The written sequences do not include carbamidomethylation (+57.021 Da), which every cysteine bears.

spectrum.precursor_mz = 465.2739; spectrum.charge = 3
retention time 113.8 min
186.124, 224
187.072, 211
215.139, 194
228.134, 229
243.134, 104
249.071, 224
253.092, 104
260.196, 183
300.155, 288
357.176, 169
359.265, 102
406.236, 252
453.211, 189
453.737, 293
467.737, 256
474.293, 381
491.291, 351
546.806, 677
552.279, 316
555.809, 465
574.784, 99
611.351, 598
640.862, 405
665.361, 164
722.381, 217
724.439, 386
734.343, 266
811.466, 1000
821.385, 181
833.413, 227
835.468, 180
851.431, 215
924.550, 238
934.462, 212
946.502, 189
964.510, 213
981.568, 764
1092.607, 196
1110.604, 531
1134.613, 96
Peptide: LGIEGLSLHN[+0.9840]VLK
Reliability: near certain
Error: +1.6 ppm; Protein match: UDP-glucose:glycoprotein glucosyltransferase 1 (UGGT1, Q9NYU2); Stretches of unproven order: G2-I3, L12-K13
Peak labels:
187.072  EG internal
215.139  IE-CO internal
243.134  IE internal
253.092  HN[+0.9840] internal
260.196  y2+
300.155  GIE internal
357.176  GIEG internal
359.265  y3+
406.236  y7++
453.211  SLHN[+0.9840] internal
474.293  y4+
491.291  y9++
546.806  y10-H2O++
555.809  y10++
611.351  y5+
640.862  y12++
724.439  y6+
811.466  y7+
924.550  y8+
981.568  y9+
1092.607  y10-H2O+
1110.604  y10+
1134.613  b11+

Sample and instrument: Derived from Homo sapiens. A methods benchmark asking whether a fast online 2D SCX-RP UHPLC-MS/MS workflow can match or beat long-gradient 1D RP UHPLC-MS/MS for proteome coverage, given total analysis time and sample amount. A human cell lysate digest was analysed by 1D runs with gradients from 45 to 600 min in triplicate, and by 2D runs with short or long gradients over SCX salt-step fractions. Human cell lysate tryptic digest; online SCX (homemade column, salt steps 5–500 mM plus flow-through) to trap to 50 cm EASY-Spray C18 RP UHPLC, or 1D RP gradients 45–600 min; Q Exactive DDA. Proteolytic enzyme: trypsin. Peptide fragmentation: HCD.